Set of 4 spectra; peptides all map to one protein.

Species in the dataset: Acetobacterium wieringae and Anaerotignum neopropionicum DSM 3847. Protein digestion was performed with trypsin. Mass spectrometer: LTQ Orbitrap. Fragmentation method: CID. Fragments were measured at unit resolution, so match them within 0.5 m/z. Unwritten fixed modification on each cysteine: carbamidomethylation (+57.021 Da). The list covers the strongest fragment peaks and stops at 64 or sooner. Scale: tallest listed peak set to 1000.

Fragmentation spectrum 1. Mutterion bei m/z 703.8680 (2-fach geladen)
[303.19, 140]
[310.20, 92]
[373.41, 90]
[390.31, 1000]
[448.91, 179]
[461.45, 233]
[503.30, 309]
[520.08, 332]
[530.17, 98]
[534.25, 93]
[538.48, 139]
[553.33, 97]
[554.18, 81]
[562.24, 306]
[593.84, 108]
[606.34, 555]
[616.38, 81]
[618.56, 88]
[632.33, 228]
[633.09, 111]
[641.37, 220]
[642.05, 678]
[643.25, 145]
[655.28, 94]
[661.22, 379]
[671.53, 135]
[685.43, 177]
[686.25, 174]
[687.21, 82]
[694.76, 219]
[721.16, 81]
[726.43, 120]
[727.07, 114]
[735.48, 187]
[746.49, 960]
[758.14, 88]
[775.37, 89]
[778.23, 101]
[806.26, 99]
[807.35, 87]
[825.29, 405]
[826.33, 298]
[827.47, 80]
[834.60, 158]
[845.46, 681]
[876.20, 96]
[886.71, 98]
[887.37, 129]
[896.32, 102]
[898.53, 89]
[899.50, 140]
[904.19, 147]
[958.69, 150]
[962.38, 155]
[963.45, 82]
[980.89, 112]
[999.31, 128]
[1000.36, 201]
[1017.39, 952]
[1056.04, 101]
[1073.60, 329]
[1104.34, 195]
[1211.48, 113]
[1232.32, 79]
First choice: GYIDIVNELSQR, probability 0.99
Assignments: y3+ = 390.31, y6+ = 746.49, b9+ = 1017.39, y7+ = 845.46, b6+ = 661.22, y9+ = 1073.60, y4+ = 503.30, b5+ = 562.24, y5+ = 632.33, prec-H2O++ = 694.76, y8+ = 958.69, y2+ = 303.19, b8-NH3+ = 887.37, y10++ = 593.84, a5+ = 534.25, b7+ = 775.37, b11+ = 1232.32

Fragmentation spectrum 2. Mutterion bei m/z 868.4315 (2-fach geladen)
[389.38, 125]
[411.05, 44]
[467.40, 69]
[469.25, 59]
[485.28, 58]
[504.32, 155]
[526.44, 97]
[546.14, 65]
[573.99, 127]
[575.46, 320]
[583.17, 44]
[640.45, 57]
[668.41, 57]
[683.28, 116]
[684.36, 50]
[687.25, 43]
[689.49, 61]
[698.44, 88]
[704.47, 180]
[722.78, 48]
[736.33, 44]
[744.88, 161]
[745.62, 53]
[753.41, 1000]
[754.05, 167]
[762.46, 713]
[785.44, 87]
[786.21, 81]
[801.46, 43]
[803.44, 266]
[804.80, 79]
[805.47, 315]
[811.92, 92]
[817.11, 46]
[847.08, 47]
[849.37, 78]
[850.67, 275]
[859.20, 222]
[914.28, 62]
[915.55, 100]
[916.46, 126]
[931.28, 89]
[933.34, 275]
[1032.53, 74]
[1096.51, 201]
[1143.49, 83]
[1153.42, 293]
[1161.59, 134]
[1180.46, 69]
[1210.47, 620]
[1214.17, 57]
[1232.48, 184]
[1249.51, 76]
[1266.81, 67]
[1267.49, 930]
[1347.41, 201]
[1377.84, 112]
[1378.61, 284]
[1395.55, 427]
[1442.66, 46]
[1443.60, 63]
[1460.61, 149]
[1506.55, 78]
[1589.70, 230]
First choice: LVQQGGGYQTEADLEK, probability 0.99
Assignments: y14-H2O++ = 753.41, y12+ = 1267.49, y14++ = 762.46, y11+ = 1210.47, y13+ = 1395.55, y5+ = 575.46, y7+ = 805.47, y10+ = 1153.42, y13-NH3+ = 1378.61, y8+ = 933.34, b8+ = 803.44, b15+ = 1589.70, prec-H2O++ = 859.20, y9+ = 1096.51, b13+ = 1347.41, b12+ = 1232.48, y6+ = 704.47, y4+ = 504.32, b14+ = 1460.61, b11+ = 1161.59, y8-NH3+ = 916.46, y3+ = 389.38, b5+ = 526.44, y15++ = 811.92, b9+ = 931.28, y13++ = 698.44, b8-H2O+ = 785.44, b11-H2O+ = 1143.49, y14-NH3+ = 1506.55, y12-H2O+ = 1249.51, b10+ = 1032.53, y8++ = 467.40, b14-NH3+ = 1443.60, b9-NH3+ = 914.28, b4+ = 469.25, b7+ = 640.45, b14-H2O+ = 1442.66, b6+ = 583.17, y6-NH3+ = 687.25

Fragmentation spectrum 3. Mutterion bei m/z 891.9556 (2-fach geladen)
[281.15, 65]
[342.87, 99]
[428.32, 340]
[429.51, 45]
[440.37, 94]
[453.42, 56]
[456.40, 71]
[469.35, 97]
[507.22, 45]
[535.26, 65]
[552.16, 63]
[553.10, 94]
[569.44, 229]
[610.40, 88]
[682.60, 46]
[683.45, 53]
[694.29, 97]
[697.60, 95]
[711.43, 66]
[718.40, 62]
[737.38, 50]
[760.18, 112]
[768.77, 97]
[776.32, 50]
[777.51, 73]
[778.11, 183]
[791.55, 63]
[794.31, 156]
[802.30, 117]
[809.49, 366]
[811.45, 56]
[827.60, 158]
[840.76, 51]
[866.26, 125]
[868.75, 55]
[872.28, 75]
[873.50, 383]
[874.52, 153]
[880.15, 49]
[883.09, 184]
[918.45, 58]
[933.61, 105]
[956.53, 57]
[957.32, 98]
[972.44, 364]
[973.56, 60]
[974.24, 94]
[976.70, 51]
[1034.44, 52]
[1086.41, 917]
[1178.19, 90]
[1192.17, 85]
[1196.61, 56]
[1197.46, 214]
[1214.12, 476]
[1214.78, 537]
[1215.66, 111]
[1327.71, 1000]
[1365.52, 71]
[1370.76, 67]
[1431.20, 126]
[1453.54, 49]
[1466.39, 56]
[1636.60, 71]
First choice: VENILQNYDEFTGLK, probability 0.99
Assignments: y11+ = 1327.71, y9+ = 1086.41, y10+ = 1214.78, y7+ = 809.49, y8+ = 972.44, a4+ = 428.32, b5+ = 569.44, y10-NH3+ = 1197.46, prec-H2O++ = 883.09, y13++ = 778.11, b7-NH3+ = 794.31, y10+ isotope = 1215.66, b8-NH3+ = 957.32, y6+ = 694.29, b6+ = 697.60, b11+ = 1365.52, b14+ = 1636.60, b4+ = 456.40, y7-H2O+ = 791.55, b5-NH3+ = 552.16, y8+ isotope = 973.56, b8-H2O+ = 956.53, y10-H2O+ = 1196.61, b7+ = 811.45

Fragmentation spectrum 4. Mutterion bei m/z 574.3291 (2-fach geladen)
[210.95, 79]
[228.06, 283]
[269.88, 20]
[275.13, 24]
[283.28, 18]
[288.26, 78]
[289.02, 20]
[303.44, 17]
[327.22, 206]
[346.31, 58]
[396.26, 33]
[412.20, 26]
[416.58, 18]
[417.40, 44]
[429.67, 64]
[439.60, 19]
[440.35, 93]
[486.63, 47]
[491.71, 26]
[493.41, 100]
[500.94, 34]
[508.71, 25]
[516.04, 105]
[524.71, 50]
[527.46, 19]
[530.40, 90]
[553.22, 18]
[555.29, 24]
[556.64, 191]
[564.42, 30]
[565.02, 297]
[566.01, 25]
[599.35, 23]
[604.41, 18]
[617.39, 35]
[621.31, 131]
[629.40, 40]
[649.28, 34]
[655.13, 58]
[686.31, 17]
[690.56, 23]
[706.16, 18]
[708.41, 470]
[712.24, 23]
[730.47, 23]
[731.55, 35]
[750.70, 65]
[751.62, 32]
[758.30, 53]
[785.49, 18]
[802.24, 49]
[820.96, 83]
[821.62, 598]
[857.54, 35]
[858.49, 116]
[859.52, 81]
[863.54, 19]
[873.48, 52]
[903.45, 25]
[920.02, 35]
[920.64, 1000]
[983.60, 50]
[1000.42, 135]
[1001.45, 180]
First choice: VQVISQFAQK, probability 0.99
Assignments: y8+ = 920.64, y7+ = 821.62, y6+ = 708.41, b2+ = 228.06, b3+ = 327.22, b9+ = 1001.45, y5+ = 621.31, y9-H2O++ = 516.04, y4+ = 493.41, b4+ = 440.35, y3+ = 346.31, b8+ = 873.48, b9-H2O+ = 983.60, a4+ = 412.20, y8-NH3+ = 903.45, y2+ = 275.13

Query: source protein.
Type I restriction enzyme endonuclease subunit (FXB42_06660, A0A5D0WQR7, Acetobacterium wieringae).

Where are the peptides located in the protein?
LVQQGGGYQTEADLEK (22-37), VQVISQFAQK (134-143), GYIDIVNELSQR (745-756), VENILQNYDEFTGLK (782-796).

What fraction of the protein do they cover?
They cover 5% of the protein, 53 of its 1032 residues.